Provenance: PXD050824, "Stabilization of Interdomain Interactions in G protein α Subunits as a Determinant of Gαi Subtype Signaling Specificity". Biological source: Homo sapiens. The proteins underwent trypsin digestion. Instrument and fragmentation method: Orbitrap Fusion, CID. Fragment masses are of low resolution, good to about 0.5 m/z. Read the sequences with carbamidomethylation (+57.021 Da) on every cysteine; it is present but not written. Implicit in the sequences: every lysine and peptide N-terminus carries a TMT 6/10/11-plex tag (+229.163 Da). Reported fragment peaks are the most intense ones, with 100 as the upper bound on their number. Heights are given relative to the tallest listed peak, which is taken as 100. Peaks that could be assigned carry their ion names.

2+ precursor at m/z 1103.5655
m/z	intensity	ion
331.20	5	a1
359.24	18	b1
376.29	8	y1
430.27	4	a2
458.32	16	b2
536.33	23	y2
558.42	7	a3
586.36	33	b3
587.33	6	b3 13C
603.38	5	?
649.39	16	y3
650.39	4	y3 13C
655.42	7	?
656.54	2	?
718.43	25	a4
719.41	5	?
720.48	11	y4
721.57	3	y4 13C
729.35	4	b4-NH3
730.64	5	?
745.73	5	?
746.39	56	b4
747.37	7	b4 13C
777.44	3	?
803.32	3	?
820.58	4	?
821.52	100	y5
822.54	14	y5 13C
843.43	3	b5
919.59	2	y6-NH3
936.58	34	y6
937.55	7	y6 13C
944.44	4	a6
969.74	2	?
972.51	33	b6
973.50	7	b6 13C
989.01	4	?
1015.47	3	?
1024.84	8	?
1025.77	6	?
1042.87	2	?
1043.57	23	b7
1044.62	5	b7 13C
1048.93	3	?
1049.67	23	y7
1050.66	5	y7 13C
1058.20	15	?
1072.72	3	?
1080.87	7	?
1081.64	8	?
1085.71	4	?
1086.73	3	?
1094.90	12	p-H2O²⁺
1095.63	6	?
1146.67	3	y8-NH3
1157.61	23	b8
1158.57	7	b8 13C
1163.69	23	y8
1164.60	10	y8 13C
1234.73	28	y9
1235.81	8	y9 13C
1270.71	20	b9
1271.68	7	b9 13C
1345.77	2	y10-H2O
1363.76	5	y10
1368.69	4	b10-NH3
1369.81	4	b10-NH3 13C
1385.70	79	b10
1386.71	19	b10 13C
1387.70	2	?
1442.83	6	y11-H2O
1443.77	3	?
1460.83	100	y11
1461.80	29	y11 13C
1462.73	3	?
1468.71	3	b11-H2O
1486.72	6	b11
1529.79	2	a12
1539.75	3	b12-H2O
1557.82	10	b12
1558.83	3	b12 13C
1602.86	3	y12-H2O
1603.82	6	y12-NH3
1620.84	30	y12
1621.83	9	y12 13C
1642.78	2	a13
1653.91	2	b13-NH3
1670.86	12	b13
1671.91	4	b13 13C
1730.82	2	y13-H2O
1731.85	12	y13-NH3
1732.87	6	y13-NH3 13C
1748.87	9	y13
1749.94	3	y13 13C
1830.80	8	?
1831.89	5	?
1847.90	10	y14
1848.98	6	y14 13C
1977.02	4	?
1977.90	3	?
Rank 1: EVQCPEANIDTALCK
Chance of being right: 99%
Alternatives: -
Modifications: only the fixed ones
Molecular formula: C87[13C]8H158N22[15N]2O31S2
Calculated monoisotopic mass: 2205.1175 Da
Precursor error: -0.5 ppm
Source protein: Protein AHNAK2 (AHNAK2, Q8IVF2)
Location: 5412-5426
Residues whose order the peaks leave open: none